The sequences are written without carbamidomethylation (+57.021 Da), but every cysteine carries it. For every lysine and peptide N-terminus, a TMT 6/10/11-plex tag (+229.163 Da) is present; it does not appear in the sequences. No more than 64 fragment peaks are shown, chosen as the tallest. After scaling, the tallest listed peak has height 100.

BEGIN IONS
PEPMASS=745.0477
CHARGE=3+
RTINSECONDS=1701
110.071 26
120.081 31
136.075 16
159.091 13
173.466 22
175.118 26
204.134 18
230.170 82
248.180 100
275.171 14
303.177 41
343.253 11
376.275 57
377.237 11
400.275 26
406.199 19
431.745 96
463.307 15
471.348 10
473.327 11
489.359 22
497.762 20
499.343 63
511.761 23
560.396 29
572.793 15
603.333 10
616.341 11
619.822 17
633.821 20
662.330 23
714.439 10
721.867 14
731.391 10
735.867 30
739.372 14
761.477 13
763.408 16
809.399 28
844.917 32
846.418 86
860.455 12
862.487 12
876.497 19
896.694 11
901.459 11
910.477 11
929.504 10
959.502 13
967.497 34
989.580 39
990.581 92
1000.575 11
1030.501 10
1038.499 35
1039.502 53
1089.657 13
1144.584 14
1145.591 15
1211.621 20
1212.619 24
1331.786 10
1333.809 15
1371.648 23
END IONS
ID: KCDCPFGFFAIEQR
Probability: 99%
Calculated monoisotopic mass: 2232.1226 Da | Precursor mass error: -0.6 ppm | Matched intensity: 37% | Bonds covered: 10 of 13 | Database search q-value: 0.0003 | Precursor neutral mass: 2232.121 Da
Peak annotations: 431.745 (b_3^2+), 230.170 (whole tag), 303.177 (y_2), 967.497 (y_8), 844.917 (b_10^2+), 120.081 (Imm-F), 735.867 (b_8^2+), 809.399 (b_9^2+), 175.118 (y_1), 1212.619 (y_10 isotope), 662.330 (b_7^2+), 1371.648 (y_11), 511.761 (b_4^2+), 633.821 (b_6^2+), 1211.621 (y_10), 763.408 (y_6), 739.372 (prec-NH3^3+), 862.487 (b_3), 616.341 (y_5), 910.477 (y_7), 901.459 (b_11^2+)

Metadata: The sample under study is from Thermochaetoides thermophila. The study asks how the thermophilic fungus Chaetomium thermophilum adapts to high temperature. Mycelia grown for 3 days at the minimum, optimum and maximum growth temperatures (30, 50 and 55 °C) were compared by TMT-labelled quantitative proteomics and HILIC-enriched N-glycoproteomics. The sample: strain: CGMCC 3.17990; material: mycelium; medium: CCM medium; time: 3 days growth; temperature: 30, 50 and 55 °C mixed in one TMT set; fraction: 17. Enzyme used for proteolysis: trypsin. Precursors were fragmented using HCD; instrument: Q Exactive Plus.